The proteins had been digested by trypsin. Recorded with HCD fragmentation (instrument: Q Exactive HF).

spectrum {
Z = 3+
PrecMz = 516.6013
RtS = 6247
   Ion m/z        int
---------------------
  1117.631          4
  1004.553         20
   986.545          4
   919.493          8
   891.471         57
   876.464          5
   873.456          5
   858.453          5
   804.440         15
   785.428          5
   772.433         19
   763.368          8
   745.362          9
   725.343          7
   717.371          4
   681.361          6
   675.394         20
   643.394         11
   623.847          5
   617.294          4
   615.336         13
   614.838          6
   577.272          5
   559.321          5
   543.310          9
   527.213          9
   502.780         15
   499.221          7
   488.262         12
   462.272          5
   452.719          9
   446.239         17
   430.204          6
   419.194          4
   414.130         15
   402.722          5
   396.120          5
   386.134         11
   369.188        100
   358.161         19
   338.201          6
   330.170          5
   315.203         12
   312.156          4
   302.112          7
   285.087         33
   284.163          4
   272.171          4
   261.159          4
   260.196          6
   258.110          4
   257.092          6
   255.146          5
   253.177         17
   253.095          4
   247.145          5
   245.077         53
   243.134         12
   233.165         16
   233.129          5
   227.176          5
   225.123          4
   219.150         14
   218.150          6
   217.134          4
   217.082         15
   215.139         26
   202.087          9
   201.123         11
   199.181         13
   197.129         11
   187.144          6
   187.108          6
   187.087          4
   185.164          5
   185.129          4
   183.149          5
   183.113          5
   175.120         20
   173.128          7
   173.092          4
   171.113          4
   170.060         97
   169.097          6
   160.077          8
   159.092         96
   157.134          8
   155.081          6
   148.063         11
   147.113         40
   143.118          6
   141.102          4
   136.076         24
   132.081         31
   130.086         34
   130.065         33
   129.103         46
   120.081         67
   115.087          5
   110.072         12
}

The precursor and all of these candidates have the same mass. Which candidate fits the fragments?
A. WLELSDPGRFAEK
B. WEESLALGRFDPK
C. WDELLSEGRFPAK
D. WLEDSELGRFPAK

C (WDELLSEGRFPAK). Matched b and y fragment ions: 4 for A, 2 for B, 18 for C and 10 for D.

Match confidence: confident
Peak labels: 120.081 -> Imm-F; 129.103 -> y1-H2O; 130.086 -> y1-NH3; 147.113 -> y1; 159.092 -> Imm-W; 201.123 -> y2-NH3; 218.150 -> y2; 302.112 -> b2; 315.203 -> y3; 338.201 -> y6^2+; 358.161 -> int DEL; 402.722 -> y7^2+; 430.204 -> int SEGR; 446.239 -> y8^2+; 462.272 -> y4; 502.780 -> y9^2+; 559.321 -> y10^2+; 614.838 -> y11-H2O^2+; 615.336 -> y11-NH3^2+; 617.294 -> b10^2+; 623.847 -> y11^2+; 675.394 -> y6; 681.361 -> y12^2+; 804.440 -> y7; 873.456 -> y8-H2O; 891.471 -> y8; 986.545 -> y9-H2O; 1004.553 -> y9; 1117.631 -> y10